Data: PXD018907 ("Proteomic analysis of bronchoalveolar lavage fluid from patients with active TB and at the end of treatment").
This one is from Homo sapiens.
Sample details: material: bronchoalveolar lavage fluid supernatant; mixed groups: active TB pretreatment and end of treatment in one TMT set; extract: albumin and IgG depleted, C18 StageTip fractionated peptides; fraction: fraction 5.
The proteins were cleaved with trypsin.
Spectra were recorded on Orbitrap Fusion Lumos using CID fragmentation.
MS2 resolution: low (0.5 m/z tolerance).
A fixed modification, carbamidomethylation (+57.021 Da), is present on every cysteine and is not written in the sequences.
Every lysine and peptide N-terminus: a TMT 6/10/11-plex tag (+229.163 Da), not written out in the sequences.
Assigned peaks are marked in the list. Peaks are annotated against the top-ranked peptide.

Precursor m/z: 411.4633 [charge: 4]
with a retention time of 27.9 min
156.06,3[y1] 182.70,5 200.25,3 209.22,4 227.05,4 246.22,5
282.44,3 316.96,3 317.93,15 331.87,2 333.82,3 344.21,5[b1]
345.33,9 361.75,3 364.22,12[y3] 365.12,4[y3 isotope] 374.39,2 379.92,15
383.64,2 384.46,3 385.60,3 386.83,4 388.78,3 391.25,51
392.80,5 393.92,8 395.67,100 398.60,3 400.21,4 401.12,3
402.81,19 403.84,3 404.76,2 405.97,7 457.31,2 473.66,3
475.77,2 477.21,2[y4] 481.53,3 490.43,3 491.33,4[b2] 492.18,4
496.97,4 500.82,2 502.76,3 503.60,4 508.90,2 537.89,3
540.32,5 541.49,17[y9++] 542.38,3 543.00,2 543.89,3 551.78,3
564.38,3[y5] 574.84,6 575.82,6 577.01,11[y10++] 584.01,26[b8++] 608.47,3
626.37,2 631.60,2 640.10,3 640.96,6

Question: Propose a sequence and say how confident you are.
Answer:
1. NM(+15.99)ATRPYSIHAH	0.99

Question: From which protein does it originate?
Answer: Ceruloplasmin (CP, P00450), residues 826 to 837.

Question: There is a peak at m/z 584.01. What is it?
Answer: The peak at m/z 584.01 comes from b8++, that is, the first 8 residues (NMATRPYS), charge 2+.

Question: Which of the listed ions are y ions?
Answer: y1, y3, y4, y5, y9 and y10.